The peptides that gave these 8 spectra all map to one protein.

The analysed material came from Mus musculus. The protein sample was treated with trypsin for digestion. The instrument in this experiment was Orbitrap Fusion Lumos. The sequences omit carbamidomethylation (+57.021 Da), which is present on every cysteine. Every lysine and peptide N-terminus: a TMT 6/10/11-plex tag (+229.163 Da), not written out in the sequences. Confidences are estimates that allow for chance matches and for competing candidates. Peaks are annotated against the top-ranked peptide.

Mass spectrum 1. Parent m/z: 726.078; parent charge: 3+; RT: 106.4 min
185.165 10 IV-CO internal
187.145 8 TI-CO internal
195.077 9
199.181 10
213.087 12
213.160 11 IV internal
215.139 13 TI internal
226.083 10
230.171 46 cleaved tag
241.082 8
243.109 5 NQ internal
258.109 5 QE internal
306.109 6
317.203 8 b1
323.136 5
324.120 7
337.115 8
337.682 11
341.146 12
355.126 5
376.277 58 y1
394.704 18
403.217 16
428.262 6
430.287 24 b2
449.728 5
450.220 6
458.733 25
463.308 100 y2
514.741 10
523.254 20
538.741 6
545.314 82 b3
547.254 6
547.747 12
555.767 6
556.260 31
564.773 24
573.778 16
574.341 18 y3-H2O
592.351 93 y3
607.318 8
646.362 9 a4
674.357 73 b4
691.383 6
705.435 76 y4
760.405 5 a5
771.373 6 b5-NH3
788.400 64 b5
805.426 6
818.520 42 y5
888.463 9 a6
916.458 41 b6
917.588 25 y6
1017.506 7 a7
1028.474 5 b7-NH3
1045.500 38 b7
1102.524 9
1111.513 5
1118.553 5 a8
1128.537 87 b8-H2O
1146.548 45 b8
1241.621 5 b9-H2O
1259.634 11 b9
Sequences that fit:
1. SLDENQETIVLLESK - near certain

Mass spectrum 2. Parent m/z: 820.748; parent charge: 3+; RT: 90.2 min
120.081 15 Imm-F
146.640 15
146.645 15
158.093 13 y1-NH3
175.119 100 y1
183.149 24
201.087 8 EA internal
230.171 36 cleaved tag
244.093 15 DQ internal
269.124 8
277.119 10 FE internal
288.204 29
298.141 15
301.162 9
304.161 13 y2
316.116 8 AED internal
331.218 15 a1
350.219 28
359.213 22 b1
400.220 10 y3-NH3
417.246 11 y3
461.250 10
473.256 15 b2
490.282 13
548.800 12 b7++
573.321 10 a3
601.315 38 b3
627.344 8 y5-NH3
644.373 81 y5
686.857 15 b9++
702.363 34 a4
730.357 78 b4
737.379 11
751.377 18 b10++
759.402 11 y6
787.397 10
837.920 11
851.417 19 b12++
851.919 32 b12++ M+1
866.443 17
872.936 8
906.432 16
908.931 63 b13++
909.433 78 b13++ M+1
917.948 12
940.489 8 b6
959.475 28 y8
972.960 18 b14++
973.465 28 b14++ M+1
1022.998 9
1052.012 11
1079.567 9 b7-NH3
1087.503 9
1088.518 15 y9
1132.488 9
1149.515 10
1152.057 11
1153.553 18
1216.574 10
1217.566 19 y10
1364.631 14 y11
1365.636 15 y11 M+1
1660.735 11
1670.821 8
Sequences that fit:
1. ENQEPLRFEEAEDQVLER - near certain

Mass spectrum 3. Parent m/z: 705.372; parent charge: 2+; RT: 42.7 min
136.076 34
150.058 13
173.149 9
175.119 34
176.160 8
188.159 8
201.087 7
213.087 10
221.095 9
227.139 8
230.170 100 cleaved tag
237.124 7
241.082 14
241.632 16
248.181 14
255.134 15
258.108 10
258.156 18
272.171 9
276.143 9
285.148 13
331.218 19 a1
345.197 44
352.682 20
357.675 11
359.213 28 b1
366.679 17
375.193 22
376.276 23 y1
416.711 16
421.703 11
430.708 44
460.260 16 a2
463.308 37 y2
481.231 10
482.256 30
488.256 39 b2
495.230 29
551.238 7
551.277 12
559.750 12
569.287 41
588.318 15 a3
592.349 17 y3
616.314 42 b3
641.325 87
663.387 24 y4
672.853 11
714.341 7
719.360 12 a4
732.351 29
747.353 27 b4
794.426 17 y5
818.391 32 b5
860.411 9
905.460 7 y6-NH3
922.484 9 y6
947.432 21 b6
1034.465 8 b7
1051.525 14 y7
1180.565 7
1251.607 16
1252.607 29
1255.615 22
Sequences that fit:
1. EEQMAESK - near certain

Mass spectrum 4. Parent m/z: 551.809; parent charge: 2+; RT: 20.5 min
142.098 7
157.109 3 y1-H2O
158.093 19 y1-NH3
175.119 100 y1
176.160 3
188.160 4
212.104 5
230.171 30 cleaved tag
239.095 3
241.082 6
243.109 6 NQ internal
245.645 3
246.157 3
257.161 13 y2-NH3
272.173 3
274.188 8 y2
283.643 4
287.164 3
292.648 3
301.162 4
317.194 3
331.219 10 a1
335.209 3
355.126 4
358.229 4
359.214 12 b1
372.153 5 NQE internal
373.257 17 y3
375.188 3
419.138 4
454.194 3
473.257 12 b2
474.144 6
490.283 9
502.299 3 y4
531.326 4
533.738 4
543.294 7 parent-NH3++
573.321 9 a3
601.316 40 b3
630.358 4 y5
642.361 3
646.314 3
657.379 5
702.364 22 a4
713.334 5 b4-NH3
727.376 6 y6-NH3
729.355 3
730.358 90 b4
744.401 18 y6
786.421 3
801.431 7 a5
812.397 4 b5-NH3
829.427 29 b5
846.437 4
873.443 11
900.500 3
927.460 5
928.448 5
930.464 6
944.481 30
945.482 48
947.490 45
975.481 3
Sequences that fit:
1. ENQEVVR - near certain

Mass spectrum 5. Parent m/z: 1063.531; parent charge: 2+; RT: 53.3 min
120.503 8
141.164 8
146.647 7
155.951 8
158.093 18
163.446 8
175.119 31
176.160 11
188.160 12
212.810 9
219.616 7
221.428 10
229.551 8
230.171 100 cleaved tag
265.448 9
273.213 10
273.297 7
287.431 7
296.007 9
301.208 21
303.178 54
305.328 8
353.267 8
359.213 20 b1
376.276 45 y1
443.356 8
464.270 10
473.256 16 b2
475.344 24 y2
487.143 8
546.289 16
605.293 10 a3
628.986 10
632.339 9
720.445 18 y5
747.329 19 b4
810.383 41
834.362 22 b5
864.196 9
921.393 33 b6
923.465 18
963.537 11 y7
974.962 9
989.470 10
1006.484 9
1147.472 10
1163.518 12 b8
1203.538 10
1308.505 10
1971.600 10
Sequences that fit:
1. ENCNSSIEENSGTVK - near certain

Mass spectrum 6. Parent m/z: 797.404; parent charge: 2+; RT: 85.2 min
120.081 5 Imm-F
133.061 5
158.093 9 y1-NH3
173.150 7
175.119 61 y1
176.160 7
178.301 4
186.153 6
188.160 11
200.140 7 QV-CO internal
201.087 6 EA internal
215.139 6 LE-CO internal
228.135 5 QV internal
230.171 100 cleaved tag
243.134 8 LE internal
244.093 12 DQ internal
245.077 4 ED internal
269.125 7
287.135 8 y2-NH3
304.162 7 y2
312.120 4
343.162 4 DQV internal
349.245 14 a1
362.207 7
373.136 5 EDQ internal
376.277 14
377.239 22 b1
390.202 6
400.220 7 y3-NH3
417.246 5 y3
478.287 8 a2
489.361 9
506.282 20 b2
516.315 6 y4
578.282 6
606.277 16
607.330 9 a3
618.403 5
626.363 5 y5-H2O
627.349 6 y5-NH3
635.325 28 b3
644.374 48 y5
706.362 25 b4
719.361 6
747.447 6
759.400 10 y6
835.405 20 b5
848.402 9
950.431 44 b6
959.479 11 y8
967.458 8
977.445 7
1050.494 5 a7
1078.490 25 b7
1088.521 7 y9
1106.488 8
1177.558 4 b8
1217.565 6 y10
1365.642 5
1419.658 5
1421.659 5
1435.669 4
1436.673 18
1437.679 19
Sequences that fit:
1. FEEAEDQVLER - near certain
Another precursor seems to contribute: CSELEEELK/2 at m/z 797.93, with 376.277 = y1; 489.361 = y2; 606.277 = b3; 618.403 = y3; 719.361 = b4; 747.447 = y4; 848.402 = b5; 977.445 = b6; 1106.488 = b7

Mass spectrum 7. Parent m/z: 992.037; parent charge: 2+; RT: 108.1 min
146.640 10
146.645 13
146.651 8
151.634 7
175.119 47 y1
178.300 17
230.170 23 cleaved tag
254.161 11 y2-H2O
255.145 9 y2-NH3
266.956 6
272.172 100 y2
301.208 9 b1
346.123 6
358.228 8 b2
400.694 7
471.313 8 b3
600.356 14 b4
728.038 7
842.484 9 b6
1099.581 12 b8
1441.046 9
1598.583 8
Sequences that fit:
1. AGLELEQEVVGLEDPR - near certain

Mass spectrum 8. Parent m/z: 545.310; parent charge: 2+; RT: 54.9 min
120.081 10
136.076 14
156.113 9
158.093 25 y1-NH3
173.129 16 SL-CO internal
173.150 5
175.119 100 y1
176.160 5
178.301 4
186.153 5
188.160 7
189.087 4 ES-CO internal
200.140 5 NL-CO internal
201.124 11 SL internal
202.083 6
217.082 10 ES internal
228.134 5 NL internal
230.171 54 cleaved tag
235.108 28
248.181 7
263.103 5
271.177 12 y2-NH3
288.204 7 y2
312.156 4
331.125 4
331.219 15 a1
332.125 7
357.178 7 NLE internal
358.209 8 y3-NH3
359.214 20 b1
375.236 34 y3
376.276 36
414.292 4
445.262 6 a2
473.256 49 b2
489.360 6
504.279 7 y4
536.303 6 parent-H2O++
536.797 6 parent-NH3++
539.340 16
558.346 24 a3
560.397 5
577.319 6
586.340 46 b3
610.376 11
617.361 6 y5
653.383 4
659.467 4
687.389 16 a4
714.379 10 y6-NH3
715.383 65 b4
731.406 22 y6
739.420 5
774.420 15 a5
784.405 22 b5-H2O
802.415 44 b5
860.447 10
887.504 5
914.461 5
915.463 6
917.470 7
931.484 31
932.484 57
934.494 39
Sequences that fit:
1. ENLESLR - near certain

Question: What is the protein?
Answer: Nestin (Nes, Q6P5H2).